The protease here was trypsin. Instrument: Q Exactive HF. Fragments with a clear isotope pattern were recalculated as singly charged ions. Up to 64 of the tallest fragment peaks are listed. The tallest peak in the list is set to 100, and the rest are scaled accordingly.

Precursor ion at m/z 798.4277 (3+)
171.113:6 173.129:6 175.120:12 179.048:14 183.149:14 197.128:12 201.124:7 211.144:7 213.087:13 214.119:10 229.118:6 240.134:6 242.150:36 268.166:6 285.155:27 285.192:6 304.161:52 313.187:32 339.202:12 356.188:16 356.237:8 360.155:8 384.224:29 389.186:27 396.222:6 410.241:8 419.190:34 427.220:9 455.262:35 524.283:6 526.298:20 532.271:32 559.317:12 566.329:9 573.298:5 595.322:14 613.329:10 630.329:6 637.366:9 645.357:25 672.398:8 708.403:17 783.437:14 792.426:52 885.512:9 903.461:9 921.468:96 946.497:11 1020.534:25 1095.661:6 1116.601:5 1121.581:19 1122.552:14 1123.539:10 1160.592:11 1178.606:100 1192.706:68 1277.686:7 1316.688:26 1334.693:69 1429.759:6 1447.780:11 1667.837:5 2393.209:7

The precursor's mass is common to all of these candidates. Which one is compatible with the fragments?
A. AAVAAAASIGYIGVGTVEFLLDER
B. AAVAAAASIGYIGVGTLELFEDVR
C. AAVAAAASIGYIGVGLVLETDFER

Answer: A

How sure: firm
Assignments: 175.120 [y1] | 304.161 [y2] | 419.190 [y3] | 532.271 [y4] | 645.357 [y5] | 792.426 [y6] | 921.468 [y7] | 1020.534 [y8] | 1121.581 [y9] | 1178.606 [y10] | 1277.686 [y11] | 1334.693 [y12] | 1447.780 [y13] | 242.150 [b3] | 313.187 [b4] | 384.224 [b5] | 455.262 [b6] | 526.298 [b7] | 613.329 [b8] | 783.437 [b10] | 946.497 [b11] | 1116.601 [b13] | 903.461 [y7-H2O] | 1160.592 [y10-H2O] | 630.329 [y11-H2O^2] | 1316.688 [y12-H2O] | 1429.759 [y13-H2O] | 595.322 [b8-H2O] | 708.403 [b9-H2O] | 285.192 [a4] | 171.113 [int(AV)] | 173.129 [int(SI-CO)] | 201.124 [int(SI)] | 214.119 [int(AAA)] | 229.118 [int(VE)] | 285.155 [int(AAAA)]